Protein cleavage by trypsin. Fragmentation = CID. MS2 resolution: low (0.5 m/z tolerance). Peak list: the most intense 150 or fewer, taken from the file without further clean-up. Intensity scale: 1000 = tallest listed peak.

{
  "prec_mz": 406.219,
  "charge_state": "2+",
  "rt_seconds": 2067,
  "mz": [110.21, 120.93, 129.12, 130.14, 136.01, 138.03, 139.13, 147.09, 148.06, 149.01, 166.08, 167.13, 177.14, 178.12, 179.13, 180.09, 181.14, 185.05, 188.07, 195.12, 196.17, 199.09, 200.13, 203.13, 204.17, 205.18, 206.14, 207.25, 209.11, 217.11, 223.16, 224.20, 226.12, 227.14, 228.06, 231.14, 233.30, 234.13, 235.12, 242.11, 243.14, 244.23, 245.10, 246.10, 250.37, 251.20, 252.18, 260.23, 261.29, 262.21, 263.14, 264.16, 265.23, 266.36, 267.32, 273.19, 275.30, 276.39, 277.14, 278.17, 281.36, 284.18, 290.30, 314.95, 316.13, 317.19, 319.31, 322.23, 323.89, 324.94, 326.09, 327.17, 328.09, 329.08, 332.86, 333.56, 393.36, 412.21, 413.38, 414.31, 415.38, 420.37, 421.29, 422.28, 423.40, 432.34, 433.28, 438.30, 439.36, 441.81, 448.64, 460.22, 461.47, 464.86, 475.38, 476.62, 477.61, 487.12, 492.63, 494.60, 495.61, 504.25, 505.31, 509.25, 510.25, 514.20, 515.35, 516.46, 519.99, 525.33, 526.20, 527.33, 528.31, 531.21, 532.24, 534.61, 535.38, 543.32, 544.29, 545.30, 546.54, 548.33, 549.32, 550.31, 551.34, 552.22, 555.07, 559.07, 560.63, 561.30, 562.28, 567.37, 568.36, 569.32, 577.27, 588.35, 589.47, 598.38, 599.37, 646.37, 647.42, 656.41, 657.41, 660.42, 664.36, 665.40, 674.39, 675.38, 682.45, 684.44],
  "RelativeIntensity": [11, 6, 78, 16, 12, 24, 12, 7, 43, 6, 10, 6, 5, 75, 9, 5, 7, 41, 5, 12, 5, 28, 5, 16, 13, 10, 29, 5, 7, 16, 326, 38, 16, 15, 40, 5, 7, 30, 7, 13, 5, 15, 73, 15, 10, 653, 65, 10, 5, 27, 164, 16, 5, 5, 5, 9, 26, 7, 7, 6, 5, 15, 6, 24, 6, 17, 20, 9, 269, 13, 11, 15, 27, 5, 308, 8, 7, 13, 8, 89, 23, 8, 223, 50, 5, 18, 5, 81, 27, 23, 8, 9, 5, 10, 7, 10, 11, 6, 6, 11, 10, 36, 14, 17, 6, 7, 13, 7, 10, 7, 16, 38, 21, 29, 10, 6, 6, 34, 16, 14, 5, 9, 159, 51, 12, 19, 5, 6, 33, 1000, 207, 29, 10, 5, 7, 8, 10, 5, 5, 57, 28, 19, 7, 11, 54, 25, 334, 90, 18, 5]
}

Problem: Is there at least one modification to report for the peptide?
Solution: No, none to report.

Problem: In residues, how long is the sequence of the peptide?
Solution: Residue count: 7.

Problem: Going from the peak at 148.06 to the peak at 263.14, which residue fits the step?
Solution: It works out to 115.08, which fits aspartate (D) (residue mass 115.03).

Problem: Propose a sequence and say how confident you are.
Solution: HLGLKDE - secure, 99%

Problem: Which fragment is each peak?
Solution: y1 148.06, a2 223.16, y2-H2O 245.10, b2 251.20, y2 263.14, b6-H2O²⁺ 323.89, b6²⁺ 332.86, b4 421.29, b4 13C 422.28, y4 504.25, y4 13C 505.31, y5-H2O 543.32, y5-H2O 13C 544.29, b5 549.32, b5 13C 550.31, y5 561.30, y5 13C 562.28, b6-H2O 646.37, b6 664.36, b6 13C 665.40, y6 674.39, y6 13C 675.38

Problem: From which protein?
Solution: UDP-3-O-acylglucosamine N-acyltransferase (lpxD, Q6MPA8, Bdellovibrio bacteriovorus), residues 349 to 355.

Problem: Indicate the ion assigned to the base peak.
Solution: m/z 561.30 represents y5, namely the last 5 residues (GLKDE), charge 1+.

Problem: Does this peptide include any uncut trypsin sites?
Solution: The count is 1, after K5.